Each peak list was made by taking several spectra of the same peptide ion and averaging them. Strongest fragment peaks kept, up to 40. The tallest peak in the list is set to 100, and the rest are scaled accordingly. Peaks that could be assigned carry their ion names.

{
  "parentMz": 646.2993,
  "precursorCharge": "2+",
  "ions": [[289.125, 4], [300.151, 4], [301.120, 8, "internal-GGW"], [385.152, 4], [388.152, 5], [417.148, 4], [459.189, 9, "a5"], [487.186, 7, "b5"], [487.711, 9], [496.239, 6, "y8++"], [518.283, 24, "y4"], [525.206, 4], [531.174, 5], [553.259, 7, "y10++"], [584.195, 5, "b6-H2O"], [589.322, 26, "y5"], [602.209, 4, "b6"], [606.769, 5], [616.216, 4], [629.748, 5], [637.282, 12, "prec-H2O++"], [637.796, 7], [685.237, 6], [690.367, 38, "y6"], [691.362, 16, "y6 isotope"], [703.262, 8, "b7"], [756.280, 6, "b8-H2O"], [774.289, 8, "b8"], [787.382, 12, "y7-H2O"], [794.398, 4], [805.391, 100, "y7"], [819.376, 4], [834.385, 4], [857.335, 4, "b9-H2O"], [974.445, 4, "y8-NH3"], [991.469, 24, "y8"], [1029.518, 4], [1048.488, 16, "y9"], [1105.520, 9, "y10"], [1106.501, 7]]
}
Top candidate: ADGGWDTATIER
Match confidence: 99%
Other possibilities: none close
Mods: none
Chemical formula: C54H82N16O21
Monoisotopic mass: 1290.5840 Da
Intensity explained: 80%
Order taken from the database: A1-D2, T9-R12

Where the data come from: The sample analysed here came from Zea mays. Fragmentation: CID.